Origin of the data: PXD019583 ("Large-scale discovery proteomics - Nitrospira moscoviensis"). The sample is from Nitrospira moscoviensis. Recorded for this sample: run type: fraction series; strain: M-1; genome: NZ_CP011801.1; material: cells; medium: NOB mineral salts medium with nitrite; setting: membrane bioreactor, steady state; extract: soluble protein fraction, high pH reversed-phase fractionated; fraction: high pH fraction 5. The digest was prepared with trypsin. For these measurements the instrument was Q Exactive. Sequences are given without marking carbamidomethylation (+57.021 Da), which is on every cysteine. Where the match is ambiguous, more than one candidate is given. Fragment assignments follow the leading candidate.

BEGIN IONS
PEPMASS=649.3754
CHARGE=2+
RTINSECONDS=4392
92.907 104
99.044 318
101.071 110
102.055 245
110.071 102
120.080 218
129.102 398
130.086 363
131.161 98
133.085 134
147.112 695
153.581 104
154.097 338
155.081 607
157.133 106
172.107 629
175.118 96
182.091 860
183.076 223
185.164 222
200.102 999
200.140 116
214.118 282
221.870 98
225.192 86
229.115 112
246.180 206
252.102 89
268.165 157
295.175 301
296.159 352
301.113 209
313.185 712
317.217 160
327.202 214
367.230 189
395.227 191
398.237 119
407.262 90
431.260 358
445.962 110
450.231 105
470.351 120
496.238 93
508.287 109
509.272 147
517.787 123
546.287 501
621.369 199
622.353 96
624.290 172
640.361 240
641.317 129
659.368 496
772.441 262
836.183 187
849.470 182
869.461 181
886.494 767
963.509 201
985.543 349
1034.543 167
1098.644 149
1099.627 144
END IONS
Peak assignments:
b2 200.102
b2-H2O 182.091
y8 886.494
b3 313.185
y1 147.112
a2 172.107
y5 546.287
y6 659.368
y1-H2O 129.102
y1-NH3 130.086
y4 431.260
b3-NH3 296.159
b3-H2O 295.175
int VN 214.118
b2-NH3 183.076
int LVN 327.202
int DNA 301.113
y2 246.180
b6-H2O 621.369
b4-NH3 395.227
y8-NH3 869.461
y3 317.217
y10 1098.644
b5-NH3 509.272
int ALVN 398.237
int LD 229.115
a1 101.071
b5-H2O 508.287
b6-NH3 622.353
Leading candidate: QALVNLLDNAVK
Confidence in the match: 99%
Next best: none found
Mods: none
Theoretical neutral mass: 1296.7402 Da
Taxon: Nitrospira moscoviensis
Observed mass: 1296.736 Da